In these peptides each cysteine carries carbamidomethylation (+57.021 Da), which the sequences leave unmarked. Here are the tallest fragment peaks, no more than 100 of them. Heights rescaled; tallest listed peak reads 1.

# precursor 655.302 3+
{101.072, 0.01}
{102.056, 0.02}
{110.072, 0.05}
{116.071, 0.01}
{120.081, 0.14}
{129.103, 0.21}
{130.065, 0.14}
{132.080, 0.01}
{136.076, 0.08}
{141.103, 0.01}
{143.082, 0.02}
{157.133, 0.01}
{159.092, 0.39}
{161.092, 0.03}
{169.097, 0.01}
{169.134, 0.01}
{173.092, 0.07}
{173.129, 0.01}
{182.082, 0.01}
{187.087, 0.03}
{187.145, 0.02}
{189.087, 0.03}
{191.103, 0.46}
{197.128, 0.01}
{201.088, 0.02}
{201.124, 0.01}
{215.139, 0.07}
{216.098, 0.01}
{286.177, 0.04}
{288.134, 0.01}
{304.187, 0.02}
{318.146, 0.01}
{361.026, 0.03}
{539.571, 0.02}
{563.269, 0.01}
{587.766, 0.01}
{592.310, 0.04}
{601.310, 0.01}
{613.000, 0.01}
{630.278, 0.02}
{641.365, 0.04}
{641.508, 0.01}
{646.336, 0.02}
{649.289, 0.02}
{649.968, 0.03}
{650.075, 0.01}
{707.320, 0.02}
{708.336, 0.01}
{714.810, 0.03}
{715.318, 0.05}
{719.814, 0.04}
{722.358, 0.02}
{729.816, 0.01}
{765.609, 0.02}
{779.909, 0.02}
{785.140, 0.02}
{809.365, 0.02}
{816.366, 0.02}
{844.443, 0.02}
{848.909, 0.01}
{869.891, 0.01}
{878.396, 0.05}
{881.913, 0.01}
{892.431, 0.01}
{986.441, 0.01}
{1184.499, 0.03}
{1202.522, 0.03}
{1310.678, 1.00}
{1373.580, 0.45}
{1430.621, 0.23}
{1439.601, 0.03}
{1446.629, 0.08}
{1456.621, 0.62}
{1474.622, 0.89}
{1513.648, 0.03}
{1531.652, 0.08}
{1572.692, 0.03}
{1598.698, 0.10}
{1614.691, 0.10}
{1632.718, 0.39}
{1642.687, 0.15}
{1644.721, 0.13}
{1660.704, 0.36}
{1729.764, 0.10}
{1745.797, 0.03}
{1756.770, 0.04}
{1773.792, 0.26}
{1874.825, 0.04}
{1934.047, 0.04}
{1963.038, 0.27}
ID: STFGEHRGNSEGNTWLTA - 99%
Modified residues: none
Formula: C83H122N26O30
Calculated monoisotopic mass: 1962.8820 Da
Intensity explained: 59%
Bonds covered: 9 of 17
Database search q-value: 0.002
Organism: Bos taurus
Neutral mass: 1962.884 Da
Order taken from the database: S1-T2, F3-N9, S10-E11
Identified fragments: 102.056 (Imm-E), 110.072 (Imm-H), 120.081 (Imm-F), 159.092 (Imm-W), 161.092 (a2), 173.092 (y2-18), 187.145 (LT-28 internal), 189.087 (b2), 191.103 (y2), 197.128 (LT-18 internal), 215.139 (LT internal), 216.098 (NT internal), 286.177 (y3-18), 288.134 (TW internal), 304.187 (y3), 318.146 (b3-18), 630.278 (b12^2), 649.289 (parent-18^3), 878.396 (b16-18^2), 986.441 (b9), 1184.499 (b11-18), 1202.522 (b11), 1373.580 (b13), 1446.629 (a14), 1456.621 (b14-18), 1474.622 (b14), 1632.718 (a15), 1642.687 (b15-18), 1660.704 (b15), 1745.797 (a16), 1756.770 (b16-17), 1773.792 (b16), 1874.825 (b17)

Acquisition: The sample was sourced from Mus musculus. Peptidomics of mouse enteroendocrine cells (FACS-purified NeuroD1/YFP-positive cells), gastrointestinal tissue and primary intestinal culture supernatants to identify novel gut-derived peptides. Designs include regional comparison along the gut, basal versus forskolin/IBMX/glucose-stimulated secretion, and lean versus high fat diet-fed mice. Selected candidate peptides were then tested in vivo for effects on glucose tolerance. These are peptides measured without any protease digest. The peptides were measured on Q Exactive.